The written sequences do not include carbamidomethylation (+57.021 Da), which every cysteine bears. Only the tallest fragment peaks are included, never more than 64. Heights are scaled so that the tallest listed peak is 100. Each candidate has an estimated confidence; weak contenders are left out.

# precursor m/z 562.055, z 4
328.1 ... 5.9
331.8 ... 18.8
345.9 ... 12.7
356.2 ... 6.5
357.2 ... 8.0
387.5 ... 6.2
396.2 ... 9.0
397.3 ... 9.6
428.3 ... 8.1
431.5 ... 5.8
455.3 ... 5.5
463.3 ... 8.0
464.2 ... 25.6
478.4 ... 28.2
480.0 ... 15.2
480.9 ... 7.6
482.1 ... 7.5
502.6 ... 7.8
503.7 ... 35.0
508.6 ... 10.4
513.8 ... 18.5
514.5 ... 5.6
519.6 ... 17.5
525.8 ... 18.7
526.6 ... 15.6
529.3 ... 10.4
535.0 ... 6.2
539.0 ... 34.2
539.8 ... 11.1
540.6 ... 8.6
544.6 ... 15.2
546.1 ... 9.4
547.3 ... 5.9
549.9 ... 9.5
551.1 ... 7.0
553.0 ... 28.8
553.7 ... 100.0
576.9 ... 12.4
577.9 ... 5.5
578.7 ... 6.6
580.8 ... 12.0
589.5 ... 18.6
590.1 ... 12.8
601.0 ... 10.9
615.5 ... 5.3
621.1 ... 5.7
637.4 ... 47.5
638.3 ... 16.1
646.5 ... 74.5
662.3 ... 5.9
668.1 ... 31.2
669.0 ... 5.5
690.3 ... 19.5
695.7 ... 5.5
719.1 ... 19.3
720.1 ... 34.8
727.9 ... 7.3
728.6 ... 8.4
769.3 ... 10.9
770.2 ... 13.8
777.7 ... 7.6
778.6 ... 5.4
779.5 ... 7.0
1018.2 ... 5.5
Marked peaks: b6^2 = 345.9; y3 = 357.2; y4 = 428.3; b4 = 478.4; y9^2 = 503.7; b9^2 = 535.0; y10^2 = 539.0; y11^2 = 589.5; b11^2 = 621.1; y12-H2O^2 = 637.4; y12^2 = 646.5; b6 = 690.3; b13^2 or y13-H2O^2 = 719.1; y13^2 = 727.9
Best match: ILNHLVTYNTAPVHEDAPLK
Conf.: 0.99
Alternative assignments: none in contention
Molecular formula: C102H161N27O30
Precursor neutral mass: 2244.191 Da
Residues the ladder does not order: I1-H4, L5-V6, P12-D16, P18-K20

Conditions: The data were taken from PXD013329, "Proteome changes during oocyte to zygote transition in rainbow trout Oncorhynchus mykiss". Species: Oncorhynchus mykiss. Sample conditions: material: egg; extract: 1% SDS lysate, in-gel trypsin digest. For digestion, trypsin was used. Fragmentation: CID; instrument: LTQ Orbitrap Elite. Low-resolution MS/MS; allow 0.5 m/z on fragment masses.